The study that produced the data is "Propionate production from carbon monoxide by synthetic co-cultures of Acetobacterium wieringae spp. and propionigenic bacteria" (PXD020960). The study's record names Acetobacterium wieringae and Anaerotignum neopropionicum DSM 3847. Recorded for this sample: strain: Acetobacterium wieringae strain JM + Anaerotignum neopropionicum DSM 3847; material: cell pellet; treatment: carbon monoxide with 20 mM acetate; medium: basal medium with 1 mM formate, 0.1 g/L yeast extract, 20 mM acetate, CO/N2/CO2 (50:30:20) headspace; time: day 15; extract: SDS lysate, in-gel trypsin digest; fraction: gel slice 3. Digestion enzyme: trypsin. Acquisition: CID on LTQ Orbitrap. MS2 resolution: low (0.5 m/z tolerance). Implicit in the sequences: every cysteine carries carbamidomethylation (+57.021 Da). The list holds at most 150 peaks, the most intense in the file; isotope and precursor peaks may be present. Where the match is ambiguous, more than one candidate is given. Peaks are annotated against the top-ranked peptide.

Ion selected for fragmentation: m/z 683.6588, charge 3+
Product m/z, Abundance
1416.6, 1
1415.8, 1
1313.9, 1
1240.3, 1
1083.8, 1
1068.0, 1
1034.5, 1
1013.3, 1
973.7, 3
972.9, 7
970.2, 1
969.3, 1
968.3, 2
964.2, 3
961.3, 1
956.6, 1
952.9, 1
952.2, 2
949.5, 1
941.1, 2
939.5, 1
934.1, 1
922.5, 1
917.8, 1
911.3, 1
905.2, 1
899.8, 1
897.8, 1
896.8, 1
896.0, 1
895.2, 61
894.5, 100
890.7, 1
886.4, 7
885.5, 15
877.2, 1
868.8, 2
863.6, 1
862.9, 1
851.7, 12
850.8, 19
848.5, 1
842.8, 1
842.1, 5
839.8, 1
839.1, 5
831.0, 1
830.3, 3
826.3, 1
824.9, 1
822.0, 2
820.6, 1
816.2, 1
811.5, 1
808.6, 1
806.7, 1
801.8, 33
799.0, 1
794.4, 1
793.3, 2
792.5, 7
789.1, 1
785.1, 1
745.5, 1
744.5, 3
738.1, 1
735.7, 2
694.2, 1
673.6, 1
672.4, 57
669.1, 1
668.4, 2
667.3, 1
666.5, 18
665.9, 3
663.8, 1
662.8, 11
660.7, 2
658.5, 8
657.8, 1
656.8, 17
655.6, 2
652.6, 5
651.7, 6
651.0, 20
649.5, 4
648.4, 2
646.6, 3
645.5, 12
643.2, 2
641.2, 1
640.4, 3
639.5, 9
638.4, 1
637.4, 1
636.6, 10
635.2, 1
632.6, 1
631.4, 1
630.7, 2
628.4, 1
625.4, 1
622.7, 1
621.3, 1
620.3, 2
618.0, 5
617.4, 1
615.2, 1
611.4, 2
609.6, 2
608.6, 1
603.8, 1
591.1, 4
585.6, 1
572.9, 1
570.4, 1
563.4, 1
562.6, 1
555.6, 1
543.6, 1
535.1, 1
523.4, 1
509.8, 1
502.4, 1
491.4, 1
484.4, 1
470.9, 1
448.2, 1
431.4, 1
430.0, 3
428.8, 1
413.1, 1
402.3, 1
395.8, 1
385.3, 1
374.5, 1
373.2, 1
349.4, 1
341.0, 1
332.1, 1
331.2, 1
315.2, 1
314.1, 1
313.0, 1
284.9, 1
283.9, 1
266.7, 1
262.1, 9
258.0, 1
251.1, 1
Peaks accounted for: y5 at 639.5 | y12(2+) at 744.5 | y13(2+) at 801.8 | y14(2+) at 850.8 | y15(2+) at 894.5 | y16(2+) at 968.3 | b2 at 262.1 | b14(2+) at 839.1 | b16(2+) at 952.2 | y14-H2O(2+) at 842.1 | y15-H2O(2+) at 885.5 | b6-H2O or y16(3+) at 645.5 | y5 isotope at 640.4
Possible peptides:
#1 NM(ox)SVNTFEEITKHEPEK | 0.99
Mods: oxidation on M2; Chemical formula: C87H137N23O32S; Mass error: +1.2 ppm; Bonds covered: 8 of 16; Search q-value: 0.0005; From protein: Large ribosomal subunit protein uL2 (rplB, A0A1F2PKA0); Protein positions: 15-31; Species: Acetobacterium wieringae; Measured neutral mass: 2047.955 Da; Order not shown by the fragments: T6-K12, H13-E14, P15-E16